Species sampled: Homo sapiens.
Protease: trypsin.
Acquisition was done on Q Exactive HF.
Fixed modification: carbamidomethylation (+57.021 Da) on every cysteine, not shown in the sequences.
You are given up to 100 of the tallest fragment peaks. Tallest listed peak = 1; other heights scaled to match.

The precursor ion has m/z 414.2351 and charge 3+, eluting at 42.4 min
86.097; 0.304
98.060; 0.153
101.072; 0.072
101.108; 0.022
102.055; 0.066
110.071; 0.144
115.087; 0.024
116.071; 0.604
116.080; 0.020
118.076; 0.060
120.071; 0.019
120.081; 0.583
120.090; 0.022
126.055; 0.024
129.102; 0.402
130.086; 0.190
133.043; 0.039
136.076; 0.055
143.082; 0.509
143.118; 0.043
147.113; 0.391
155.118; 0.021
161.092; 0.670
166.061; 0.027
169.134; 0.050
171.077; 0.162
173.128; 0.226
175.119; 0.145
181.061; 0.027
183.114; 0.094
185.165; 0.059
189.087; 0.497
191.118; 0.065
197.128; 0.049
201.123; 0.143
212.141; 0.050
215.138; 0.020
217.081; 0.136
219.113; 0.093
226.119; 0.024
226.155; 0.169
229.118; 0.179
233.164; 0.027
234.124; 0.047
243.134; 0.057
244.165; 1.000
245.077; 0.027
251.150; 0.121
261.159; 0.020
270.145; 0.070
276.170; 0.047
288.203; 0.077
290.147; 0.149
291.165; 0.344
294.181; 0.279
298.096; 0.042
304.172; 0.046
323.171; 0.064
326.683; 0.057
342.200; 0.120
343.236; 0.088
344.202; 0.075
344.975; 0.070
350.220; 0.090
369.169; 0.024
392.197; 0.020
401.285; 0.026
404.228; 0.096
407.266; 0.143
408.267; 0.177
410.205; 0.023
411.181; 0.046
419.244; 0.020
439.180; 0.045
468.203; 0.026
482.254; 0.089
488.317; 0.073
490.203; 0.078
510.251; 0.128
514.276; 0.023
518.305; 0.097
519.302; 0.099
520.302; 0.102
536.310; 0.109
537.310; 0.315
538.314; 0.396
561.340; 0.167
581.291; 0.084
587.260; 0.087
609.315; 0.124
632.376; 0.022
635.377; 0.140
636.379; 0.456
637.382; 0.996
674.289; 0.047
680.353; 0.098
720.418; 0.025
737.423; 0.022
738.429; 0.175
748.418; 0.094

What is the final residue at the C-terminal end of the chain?
It is lysine (K).

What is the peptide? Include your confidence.
VLHCVAFAVPK (0.99)

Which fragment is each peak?
147.11 [y1] | 244.17 [y2] | 343.24 [y3] | 561.34 [y5] | 632.38 [y6] | 350.22 [b3] | 510.25 [b4] | 609.32 [b5] | 680.35 [b6] | 129.10 [y1-H2O] | 130.09 [y1-NH3] | 226.16 [y2-H2O] | 185.17 [a2] | 482.25 [a4] | 411.18 [internal-LHC] | 468.20 [internal-HCVA] | 86.10 [imm(L/I)] | 101.11 [imm(K)] | 110.07 [imm(H)] | 120.08 [imm(F)] | 133.04 [imm(C(cam))]

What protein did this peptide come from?
Alpha-2-macroglobulin (A2M, P01023), residues 83 to 93.

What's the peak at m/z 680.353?
The ion b6 gives the peak at m/z 680.353; it corresponds to the first 6 residues (VLHCVA), charge 1+.

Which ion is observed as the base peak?
Assignment for m/z 244.165: y2, i.e. the last 2 residues (PK), charge 1+.

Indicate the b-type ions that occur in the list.
b3, b4, b5 and b6.